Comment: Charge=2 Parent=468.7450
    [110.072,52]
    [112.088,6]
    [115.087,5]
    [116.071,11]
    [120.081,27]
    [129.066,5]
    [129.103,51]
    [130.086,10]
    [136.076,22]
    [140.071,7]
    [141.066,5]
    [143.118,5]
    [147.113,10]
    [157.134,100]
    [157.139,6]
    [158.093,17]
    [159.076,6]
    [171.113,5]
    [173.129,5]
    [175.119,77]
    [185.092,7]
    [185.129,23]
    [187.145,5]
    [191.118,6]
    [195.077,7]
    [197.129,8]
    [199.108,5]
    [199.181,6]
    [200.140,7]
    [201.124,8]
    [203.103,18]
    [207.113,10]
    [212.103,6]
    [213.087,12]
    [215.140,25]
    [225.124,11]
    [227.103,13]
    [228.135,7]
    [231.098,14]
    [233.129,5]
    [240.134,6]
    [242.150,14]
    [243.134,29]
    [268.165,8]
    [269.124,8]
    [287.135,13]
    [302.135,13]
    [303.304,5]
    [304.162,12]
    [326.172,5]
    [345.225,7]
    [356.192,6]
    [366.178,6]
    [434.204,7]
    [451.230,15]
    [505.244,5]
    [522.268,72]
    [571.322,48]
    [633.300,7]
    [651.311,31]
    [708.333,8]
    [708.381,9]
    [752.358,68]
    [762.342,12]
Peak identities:
175.119: y1
304.162: y2
451.230: y3
522.268: y4
651.311: y5
752.358: y6
185.129: b2
158.093: y1-17
287.135: y2-17
434.204: y3-17
505.244: y4-17
633.300: y5-18
268.165: b3-18
157.134: a2
187.145: int LT-28
197.129: int LT-18
203.103: int TE-28
213.087: int TE-18
215.140: int LT
231.098: int TE
302.135: int TEA
112.088: R-17 immonium
120.081: F immonium
Leading candidate: ALTEAFER
Confidence: 99%
Modified residues: none
Theoretical neutral mass: 935.4712 Da
Mass error: +4.5 ppm
Bond coverage: 6 of 7
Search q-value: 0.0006
Protein match: Centrosomal protein of 95 kDa (Cep95, Q8BVV7)
Position in protein: 481-488
Order taken from the database: A1-L2

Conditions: Source organism: Mus musculus. Proteomic comparison of isolated lung alveolar type 2 cells from postnatal day 21 mice. Mice carry the surfactant protein C I73T knock-in mutation, with or without AT2-specific Emc3 deletion, and are compared with controls. The aim is to see how Emc3 loss changes the proteome altered by the mutation. Sample details: strain: C57BL/6J; material: isolated lung alveolar type 2 cells; genotype: wild type (WT/CreERT). Protein cleavage by trypsin. Which instrument and fragmentation? Q Exactive HF and HCD.